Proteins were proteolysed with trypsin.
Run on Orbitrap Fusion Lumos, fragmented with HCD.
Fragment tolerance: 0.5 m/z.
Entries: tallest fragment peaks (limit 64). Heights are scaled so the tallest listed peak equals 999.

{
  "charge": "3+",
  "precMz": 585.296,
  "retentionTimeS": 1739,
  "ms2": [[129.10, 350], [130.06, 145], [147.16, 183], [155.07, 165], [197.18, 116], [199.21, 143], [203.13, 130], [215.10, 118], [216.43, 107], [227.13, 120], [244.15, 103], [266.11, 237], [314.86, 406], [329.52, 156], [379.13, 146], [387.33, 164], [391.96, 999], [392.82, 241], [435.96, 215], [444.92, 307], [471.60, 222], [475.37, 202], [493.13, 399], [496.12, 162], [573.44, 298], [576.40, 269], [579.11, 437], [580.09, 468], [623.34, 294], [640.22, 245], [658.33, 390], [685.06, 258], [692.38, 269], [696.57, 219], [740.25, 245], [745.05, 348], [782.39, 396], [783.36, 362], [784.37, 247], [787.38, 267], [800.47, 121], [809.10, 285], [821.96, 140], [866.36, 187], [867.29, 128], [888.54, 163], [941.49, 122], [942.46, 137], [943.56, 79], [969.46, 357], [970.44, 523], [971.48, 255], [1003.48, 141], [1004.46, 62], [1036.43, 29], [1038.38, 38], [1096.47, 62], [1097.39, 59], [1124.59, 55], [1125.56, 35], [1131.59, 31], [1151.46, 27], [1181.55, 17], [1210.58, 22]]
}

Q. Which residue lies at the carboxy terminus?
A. It is lysine (K).

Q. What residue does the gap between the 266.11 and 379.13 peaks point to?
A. The spacing comes out at 113.02. That corresponds to leucine or isoleucine (L/I), residue mass 113.08.

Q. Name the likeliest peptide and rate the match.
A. {"HQLEDQDTEIERLK": "confident"}

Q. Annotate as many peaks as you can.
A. 129.10 (y(1)-H2O), 147.16 (y(1)), 266.11 (b(2)), 379.13 (b(3)), 444.92 (y(7)^2), 475.37 (b(8)-H2O^2), 579.11 (parent-H2O^3), 623.34 (b(5)), 658.33 (y(5)), 745.05 (y(12)^2), 787.38 (y(6)), 809.10 (y(13)^2), 866.36 (b(7)), 867.29 (b(7) iso1), 888.54 (y(7)), 1003.48 (y(8)), 1004.46 (y(8) iso1), 1096.47 (b(9)), 1131.59 (y(9))

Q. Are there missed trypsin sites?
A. n = 1; after R12.